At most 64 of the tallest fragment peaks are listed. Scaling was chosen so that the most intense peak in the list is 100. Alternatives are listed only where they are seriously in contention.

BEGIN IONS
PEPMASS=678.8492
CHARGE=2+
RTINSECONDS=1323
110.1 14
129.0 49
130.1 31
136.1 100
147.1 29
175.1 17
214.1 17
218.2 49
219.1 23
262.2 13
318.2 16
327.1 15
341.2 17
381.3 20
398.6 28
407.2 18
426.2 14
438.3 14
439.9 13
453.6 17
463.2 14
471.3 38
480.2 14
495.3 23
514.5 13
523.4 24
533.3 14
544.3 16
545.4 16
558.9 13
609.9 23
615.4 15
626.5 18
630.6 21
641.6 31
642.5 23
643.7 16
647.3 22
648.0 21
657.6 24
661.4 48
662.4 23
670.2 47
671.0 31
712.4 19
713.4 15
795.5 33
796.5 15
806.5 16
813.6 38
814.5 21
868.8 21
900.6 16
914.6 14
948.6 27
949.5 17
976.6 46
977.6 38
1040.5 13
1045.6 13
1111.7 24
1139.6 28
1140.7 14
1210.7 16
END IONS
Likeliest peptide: RAGADAVATYYAK [high]
Formula: C60H93N17O19
Monoisotopic mass: 1355.6834 Da
Mass error: +0.4 ppm
Intensity explained: 41%
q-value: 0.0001
From protein: Delta-aminolevulinic acid dehydratase (PBGS, S8F7E9)
Protein positions: 625-637
Protein's organism: Toxoplasma gondii
Order not fixed by the main ion series: R1-D5, A6-V7
What each peak is: 129.0 [a1 or y1-H2O], 136.1 [imm. Y], 147.1 [y1], 218.2 [y2], 381.3 [y3], 471.3 [b5], 544.3 [y4], 641.6 [b7], 670.2 [p-H2O++], 712.4 [b8], 795.5 [b9-H2O], 813.6 [b9], 814.5 [b9 M+1], 976.6 [b10], 1111.7 [y11-H2O or a11], 1139.6 [b11], 1140.7 [b11 M+1], 1210.7 [b12]

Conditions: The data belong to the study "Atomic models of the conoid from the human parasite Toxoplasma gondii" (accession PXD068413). The sample analysed here came from Toxoplasma gondii. Peptides were generated by digestion with trypsin. Acquired on Orbitrap Eclipse. MS2 resolution: low (0.5 m/z tolerance).